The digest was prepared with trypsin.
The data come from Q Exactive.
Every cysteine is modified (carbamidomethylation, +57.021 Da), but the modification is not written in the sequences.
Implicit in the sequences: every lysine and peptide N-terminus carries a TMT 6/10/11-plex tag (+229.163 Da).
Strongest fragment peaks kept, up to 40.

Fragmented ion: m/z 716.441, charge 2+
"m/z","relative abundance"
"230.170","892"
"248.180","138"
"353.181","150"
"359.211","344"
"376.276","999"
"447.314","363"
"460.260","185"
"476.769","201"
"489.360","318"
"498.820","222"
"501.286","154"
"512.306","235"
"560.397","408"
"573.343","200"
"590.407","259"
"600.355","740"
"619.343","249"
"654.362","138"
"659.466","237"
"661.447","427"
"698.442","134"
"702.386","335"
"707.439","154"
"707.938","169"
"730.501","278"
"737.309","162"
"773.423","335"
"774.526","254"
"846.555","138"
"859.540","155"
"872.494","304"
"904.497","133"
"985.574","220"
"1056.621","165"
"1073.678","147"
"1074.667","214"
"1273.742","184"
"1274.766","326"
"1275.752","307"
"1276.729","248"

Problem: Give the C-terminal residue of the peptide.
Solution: Lysine [K].

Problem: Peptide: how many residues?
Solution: It has 9 residues.

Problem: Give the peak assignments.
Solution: 376.276 y1 +K | 447.314 y2 +A | 560.397 y3 +L | 659.466 y4 +V | 730.501 y5 +A | 859.540 y6 +E | 1073.678 y8 +TL | 359.211 b1 +E | 460.260 b2 +T | 573.343 b3 +L | 702.386 b4 +E | 773.423 b5 +A | 872.494 b6 +V | 985.574 b7 +L | 1056.621 b8 +A | 707.439 parent-H2O^2 | 707.938 parent-NH3^2 | 230.170 tag ion

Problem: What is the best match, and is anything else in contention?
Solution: ETLEAVLAK
Chance of being right: 99%

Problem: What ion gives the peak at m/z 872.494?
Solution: That's b6 at m/z 872.494, in other words the first 6 residues (ETLEAV), charge 1+.